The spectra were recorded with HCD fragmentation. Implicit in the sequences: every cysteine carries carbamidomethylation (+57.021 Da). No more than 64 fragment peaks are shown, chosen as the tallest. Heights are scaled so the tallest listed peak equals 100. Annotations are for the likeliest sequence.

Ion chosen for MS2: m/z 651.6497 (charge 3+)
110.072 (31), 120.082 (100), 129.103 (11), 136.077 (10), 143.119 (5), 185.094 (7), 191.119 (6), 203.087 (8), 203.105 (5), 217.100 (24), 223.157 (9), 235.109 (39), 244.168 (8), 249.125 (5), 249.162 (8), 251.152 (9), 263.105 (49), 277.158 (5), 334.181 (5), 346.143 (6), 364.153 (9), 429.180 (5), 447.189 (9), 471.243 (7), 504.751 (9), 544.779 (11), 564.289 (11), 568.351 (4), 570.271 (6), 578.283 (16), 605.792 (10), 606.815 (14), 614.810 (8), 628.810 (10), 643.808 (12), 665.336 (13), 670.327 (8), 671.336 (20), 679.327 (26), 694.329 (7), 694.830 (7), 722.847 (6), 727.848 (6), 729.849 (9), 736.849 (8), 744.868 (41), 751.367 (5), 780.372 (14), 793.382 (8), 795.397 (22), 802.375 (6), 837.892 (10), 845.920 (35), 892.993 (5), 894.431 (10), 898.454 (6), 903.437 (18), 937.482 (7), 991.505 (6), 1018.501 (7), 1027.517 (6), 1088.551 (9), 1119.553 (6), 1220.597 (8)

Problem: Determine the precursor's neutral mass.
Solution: 1951.927 Da, which is the difference m/z − 1.00728 multiplied by 3.

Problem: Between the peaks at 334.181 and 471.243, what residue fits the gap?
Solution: The separation is 137.062, consistent with histidine (H) at residue mass 137.059.

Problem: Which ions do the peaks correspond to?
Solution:
y3	334.181
y4	471.243
y8	898.454
y11(2+)	606.815
y12(2+)	671.336
y13(2+)	744.868
y14(2+)	795.397
y15(2+)	845.920
y16(2+)	903.437
b2	263.105
b3	364.153
y16-H2O(2+)	894.431
b3-H2O	346.143
b4-H2O	447.189
a2	235.109
internal TT-H2O	185.094
internal MA	203.087
internal TT	203.105
internal TF	249.125
imm(H)	110.072
imm(F)	120.082

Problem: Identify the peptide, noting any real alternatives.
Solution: FDTTFESARPTQTHMAL
Estimated confidence: 99%
Alternatives: -

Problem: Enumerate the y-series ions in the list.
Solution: y3, y4, y8, y11, y12, y13, y14, y15 and y16.